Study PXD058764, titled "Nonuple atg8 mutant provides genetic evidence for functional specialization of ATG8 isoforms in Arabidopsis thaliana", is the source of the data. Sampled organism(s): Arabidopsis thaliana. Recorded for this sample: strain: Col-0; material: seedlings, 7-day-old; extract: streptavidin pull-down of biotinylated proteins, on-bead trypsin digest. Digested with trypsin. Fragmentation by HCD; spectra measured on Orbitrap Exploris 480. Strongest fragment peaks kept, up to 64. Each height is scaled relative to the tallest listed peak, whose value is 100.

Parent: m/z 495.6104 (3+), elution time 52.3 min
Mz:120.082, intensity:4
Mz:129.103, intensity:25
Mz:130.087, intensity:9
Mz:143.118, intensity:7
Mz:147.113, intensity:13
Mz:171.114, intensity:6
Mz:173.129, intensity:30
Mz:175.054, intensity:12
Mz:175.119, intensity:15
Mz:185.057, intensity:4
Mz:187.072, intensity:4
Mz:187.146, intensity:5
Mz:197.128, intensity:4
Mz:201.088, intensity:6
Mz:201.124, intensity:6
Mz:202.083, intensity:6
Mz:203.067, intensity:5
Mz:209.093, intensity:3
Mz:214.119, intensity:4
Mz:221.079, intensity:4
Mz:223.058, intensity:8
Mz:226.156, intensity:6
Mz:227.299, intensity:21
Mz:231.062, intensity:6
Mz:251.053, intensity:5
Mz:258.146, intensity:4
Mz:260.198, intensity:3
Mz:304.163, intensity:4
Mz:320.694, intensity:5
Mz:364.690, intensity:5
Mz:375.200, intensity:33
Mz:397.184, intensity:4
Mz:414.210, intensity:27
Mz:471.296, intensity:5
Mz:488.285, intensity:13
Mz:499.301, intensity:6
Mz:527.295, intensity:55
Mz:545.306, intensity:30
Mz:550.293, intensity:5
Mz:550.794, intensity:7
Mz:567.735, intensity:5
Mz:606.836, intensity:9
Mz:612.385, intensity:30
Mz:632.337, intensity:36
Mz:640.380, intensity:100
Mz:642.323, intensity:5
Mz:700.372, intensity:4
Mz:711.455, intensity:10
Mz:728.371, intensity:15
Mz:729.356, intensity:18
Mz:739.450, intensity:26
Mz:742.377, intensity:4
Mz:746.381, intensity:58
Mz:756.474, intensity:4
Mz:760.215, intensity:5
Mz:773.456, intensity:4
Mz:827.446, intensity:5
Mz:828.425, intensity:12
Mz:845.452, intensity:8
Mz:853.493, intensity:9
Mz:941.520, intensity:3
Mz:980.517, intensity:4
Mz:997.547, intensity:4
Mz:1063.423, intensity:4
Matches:
1) RQELLVNSGLAER (confidence 99%)
PTMs: none
Calculated monoisotopic mass: 1483.8107 Da
Error: -0.9 ppm
Intensity explained: 70%
Bonds covered: 10 of 12
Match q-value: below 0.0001
Observed mass: 1483.809 Da
Peak annotations: 143.118 (int GL-28), 171.114 (int GL), 175.119 (y1), 201.088 (int AE), 202.083 (int NS), 214.119 (int VN), 258.146 (int SGL), 304.163 (y2), 320.694 (b5^2), 364.690 (y7-18^2), 375.200 (y3), 397.184 (b3-17), 414.210 (b3), 488.285 (y4), 499.301 (a4), 527.295 (b4), 545.306 (y5), 612.385 (a5), 632.337 (y6), 640.380 (b5), 711.455 (a6), 728.371 (y7-18), 729.356 (y7-17), 739.450 (b6), 746.381 (y7), 827.446 (y8-18), 828.425 (y8-17), 845.452 (y8), 853.493 (b7), 980.517 (b9-17), 997.547 (b9)